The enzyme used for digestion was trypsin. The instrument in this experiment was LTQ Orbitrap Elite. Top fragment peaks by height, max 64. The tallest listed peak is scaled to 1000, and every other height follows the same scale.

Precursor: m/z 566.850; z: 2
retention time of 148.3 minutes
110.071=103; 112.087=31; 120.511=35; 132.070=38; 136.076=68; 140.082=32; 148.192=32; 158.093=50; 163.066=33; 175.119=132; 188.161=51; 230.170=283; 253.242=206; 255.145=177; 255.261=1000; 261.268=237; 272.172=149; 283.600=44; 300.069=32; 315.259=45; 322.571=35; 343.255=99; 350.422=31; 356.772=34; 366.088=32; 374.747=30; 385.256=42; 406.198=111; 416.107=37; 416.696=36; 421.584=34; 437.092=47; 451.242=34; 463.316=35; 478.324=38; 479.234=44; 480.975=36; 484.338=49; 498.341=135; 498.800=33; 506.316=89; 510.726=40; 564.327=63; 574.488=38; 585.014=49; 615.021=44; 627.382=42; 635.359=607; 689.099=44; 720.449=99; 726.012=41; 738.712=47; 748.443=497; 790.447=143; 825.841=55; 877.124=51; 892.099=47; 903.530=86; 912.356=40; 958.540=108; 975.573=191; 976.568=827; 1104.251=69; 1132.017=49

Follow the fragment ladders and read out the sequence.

Precursor at m/z 566.850 and 2+, hence neutral mass 1131.685 Da.

y ions, from the C-terminus, starting at water plus a proton (19.018):
y1 175.119: +156.101 = R
y2 272.172: +97.053 = P
y3 385.256: +113.084 = L/I
y4 498.341: +113.085 = L/I
y5 627.382: +129.041 = E
y6 790.447: +163.065 = Y
Gap from the last y ion to MH+: 342.25 = L/I with the terminal +229.16

b ladder (N-terminus first), start = proton (1.007):
b1 343.255: +342.248 = L/I with the terminal +229.16
b2 506.316: +163.061 = Y
b3 635.359: +129.043 = E
b4 748.443: +113.084 = L/I
Step from the last b ion to MH+ less water: 366.24 = a gap, not read here

(+229.16)-LYELIPR, calculated mass 1131.685 Da, is the peptide that was matched. The mass differences alone cannot distinguish L from I.

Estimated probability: 99%
Annotation:
* 175.119 = y1 +R
* 272.172 = y2 +P
* 385.256 = y3 +I
* 498.341 = y4 +L
* 627.382 = y5 +E
* 790.447 = y6 +Y
* 343.255 = b1 +(+229.16)-L
* 506.316 = b2 +Y
* 635.359 = b3 +E
* 748.443 = b4 +L
* 158.093 = y1-NH3
* 255.145 = y2-NH3
* 315.259 = a1
* 478.324 = a2
* 720.449 = a4
* 406.198 = internal YEL
* 112.087 = R-NH3 immonium
* 136.076 = Y immonium
* 230.170 = intact tag